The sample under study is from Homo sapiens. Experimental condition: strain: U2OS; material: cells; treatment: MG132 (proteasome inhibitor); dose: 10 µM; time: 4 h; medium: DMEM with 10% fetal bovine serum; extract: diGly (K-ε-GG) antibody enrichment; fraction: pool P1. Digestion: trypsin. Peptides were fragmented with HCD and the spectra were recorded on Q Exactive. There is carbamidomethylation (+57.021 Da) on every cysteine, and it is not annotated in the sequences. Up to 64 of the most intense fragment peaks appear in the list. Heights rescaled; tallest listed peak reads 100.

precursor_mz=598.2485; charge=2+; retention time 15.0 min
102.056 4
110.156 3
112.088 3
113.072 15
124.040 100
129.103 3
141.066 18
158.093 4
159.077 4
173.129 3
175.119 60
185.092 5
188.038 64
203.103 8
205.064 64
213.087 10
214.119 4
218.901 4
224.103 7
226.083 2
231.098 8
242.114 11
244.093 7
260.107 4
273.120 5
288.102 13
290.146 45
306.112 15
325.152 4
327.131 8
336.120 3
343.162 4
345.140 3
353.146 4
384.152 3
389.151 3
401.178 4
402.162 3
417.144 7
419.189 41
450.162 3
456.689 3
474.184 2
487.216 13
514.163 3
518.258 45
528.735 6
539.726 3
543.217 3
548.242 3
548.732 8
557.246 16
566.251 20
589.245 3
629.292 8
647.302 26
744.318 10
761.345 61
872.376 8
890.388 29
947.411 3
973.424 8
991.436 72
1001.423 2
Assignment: GM[Oxidation]TENEVEDR
Confidence: 99%
Formula: C45H74N14O22S; Monoisotopic mass: 1194.4823 Da; Error: +0.1 ppm; Explained intensity: 70%; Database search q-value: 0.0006; Measured neutral mass: 1194.482 Da; Order not fixed by the main ion series: G1-M2
Peaks accounted for: y1 +R 175.119, y2 +D 290.146, y3 +E 419.189, y4 +V 518.258, y5 +E 647.302, y6 +N 761.345, y7 +E 890.388, y8 +T 991.436, b2 +GM[Oxidation] 205.064, b3 +T 306.112, y1-NH3 158.093, y2-NH3 273.120, y3-H2O 401.178, y3-NH3 402.162, y5-H2O 629.292, y6-NH3 744.318, y7-H2O 872.376, y8-H2O 973.424, y8-H2O++ 487.216, b2-CH4SO 141.066, b3-CH4SO 242.114, b3-H2O 288.102, b4-H2O 417.144, prec-CH4SO++ 566.251, prec-H2O++ 589.245, internal-TE-CO 203.103, internal-TE-H2O 213.087, internal-EN-H2O 226.083, internal-TE 231.098, internal-EN 244.093, internal-NEV-H2O 325.152, internal-TEN-H2O 327.131, internal-NEV 343.162, internal-TEN 345.140, internal-TENE 474.184, imm E 102.056, imm R-NH3 112.088